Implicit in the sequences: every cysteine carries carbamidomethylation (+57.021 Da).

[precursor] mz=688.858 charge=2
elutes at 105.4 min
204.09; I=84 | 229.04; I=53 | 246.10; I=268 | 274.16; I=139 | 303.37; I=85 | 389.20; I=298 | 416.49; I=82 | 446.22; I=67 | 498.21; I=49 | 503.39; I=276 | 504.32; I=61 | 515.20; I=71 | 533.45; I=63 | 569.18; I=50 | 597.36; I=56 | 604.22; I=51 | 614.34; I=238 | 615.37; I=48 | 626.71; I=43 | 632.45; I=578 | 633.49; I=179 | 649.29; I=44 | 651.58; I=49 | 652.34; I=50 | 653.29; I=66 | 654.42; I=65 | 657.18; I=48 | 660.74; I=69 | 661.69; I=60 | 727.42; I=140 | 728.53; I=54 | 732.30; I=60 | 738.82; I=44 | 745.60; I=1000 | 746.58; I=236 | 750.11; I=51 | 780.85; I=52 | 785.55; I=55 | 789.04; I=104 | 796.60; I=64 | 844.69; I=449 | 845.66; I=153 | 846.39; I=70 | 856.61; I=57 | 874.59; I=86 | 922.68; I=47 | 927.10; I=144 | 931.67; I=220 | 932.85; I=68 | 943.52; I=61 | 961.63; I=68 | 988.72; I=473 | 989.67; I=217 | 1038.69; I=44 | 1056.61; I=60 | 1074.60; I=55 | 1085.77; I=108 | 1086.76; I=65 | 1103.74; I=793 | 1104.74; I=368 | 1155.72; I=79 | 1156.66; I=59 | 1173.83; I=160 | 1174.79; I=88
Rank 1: CLDGSVIESLVGK 0.99
PTMs: only the fixed ones
Chemical formula: C58H101N15O21S
Calculated mass: 1375.7017 Da
Share of listed intensity explained: 80%
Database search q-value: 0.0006
Source protein: Vitelline membrane outer layer protein 1 (VMO1, P41366)
Residues: 77-89
Measured neutral mass: 1375.701 Da
Residues whose order the peaks leave open: C1-L2, I7-E8, G12-K13
What each peak is:
y2 +GK 204.09
y3 +V 303.37
y4 +L 416.49
y5 +S 503.39
y7 +IE 745.60
y8 +V 844.69
y9 +S 931.67
y10 +G 988.72
y11 +D 1103.74
b2 +CL 274.16
b3 +D 389.20
b4 +G 446.22
b5 +S 533.45
b8 +VIE 874.59
b9 +S 961.63
b10 +L 1074.60
b11 +V 1173.83
y11-H2O 1085.77
b5-H2O 515.20
b6-H2O 614.34
b7-H2O 727.42
b8-H2O 856.61
b9-H2O 943.52
b10-H2O 1056.61
b11-H2O 1155.72
a2 246.10
y6 or b6 632.45
y5 13C 504.32
b6-H2O 13C 615.37
y7 13C 746.58
y8 13C 845.66
y9 13C 932.85
y10 13C 989.67
y11 13C 1104.74
b11-H2O 13C 1156.66
b11 13C 1174.79

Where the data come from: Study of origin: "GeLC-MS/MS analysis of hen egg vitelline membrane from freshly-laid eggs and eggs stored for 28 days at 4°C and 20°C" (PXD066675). The sample was sourced from Gallus gallus. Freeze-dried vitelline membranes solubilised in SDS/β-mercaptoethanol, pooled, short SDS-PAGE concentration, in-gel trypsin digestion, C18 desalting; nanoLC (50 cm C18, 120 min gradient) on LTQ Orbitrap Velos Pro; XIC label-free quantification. The sample: strain: Lohmann Tradition laying hens; material: egg vitelline membrane; time: 28 days storage; treatment: storage at 4 °C. Digestion was done with trypsin. Source instrument: LTQ Orbitrap Velos. Expect fragment mass errors of up to 0.5 m/z.